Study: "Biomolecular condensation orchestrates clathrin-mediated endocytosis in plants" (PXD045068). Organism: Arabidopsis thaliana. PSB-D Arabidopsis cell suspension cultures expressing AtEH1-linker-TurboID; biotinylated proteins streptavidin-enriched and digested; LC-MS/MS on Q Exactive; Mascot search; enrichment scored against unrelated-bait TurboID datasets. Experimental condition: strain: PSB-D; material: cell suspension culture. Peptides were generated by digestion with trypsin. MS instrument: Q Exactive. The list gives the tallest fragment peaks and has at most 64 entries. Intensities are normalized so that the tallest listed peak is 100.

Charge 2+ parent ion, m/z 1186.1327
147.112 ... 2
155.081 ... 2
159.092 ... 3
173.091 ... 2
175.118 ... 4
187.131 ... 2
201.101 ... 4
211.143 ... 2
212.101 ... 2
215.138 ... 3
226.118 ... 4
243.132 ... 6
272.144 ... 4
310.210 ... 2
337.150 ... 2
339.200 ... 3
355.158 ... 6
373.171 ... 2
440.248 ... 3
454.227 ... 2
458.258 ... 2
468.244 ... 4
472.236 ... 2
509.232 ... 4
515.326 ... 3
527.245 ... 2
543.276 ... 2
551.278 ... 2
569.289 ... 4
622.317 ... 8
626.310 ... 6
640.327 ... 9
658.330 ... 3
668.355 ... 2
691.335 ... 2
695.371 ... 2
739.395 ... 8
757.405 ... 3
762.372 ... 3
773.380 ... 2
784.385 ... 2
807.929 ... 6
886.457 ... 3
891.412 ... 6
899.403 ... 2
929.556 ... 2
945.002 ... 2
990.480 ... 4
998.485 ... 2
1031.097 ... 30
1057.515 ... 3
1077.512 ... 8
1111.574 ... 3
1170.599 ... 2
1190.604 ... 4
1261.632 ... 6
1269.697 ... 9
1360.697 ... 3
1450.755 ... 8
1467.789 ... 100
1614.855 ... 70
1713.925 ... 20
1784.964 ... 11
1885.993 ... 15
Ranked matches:
1) EAATITAVFPTPNEVMAILVQR	90%
Modifications: none | Elemental formula: C106H175N27O32S | Monoisotopic mass: 2370.2617 Da | Error: -4.6 ppm | Intensity explained: 66% | Cleavages seen: 10 of 21 | Neutral mass: 2370.251 Da
Interpreted peaks: 175.118 -> y1 | 515.326 -> y4 | 929.556 -> y8 | 1269.697 -> y11 | 1467.789 -> y13 | 1614.855 -> y14 | 807.929 -> y14(2+) | 1713.925 -> y15 | 1784.964 -> y16 | 1885.993 -> y17 | 373.171 -> b4 | 658.330 -> b7 | 757.405 -> b8 | 1450.755 -> y13-NH3 | 355.158 -> b4-H2O | 468.244 -> b5-H2O | 569.289 -> b6-H2O | 640.327 -> b7-H2O | 739.395 -> b8-H2O | 886.457 -> b9-H2O | 173.091 -> a2 | 212.101 -> internal PN | 215.138 -> internal TI